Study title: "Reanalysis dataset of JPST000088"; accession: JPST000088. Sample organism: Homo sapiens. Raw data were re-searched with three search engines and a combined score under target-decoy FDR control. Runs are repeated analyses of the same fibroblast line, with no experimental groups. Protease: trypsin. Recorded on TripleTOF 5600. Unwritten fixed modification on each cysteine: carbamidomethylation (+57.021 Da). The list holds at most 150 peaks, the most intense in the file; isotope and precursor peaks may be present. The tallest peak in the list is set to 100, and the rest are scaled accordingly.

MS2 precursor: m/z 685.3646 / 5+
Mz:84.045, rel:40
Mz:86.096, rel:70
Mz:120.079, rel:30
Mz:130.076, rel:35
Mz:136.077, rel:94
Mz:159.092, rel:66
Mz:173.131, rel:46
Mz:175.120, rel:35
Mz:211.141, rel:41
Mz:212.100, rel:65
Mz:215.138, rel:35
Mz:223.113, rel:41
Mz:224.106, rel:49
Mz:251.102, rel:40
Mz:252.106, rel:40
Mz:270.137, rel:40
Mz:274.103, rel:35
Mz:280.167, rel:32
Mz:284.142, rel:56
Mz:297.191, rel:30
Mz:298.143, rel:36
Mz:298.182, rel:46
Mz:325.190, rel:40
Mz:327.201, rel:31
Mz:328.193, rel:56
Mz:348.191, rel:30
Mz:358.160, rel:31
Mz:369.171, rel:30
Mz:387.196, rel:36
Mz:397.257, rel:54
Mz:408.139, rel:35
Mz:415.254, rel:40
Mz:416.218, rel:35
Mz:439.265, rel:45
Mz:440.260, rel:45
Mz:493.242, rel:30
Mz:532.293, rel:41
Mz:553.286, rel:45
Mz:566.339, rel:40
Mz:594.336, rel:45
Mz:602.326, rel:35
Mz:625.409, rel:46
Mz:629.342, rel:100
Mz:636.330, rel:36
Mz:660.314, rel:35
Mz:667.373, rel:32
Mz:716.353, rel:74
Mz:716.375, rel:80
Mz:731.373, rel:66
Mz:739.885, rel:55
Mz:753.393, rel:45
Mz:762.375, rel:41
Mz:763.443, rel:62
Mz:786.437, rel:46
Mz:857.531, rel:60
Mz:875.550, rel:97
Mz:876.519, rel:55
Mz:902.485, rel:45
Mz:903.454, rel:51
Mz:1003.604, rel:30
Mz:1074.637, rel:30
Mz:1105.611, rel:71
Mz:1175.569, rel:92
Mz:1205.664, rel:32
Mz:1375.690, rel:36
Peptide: ITTVPLPTAPNIPIIDYEVSISGEWSPWQAK 90%
Molecular formula: C160H244N36O47
Monoisotopic mass: 3421.7810 Da
Precursor error: +1.7 ppm
Share of listed intensity explained: 32%
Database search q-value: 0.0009
Species: Homo sapiens
Observed mass: 3421.787 Da
Peak assignments:
m/z 532.29: y4
m/z 629.34: y5
m/z 716.38: y6
m/z 1175.57: y10
m/z 1375.69: y12
m/z 215.14: b2
m/z 415.25: b4
m/z 1105.61: b11
m/z 298.18: b3-H2O
m/z 876.52: b9-H2O
m/z 274.10: int SGE
m/z 325.19: int PNI
m/z 408.14: int DYE
m/z 84.05: E-H2O immonium
m/z 86.10: L/I immonium
m/z 136.08: Y immonium
m/z 159.09: W immonium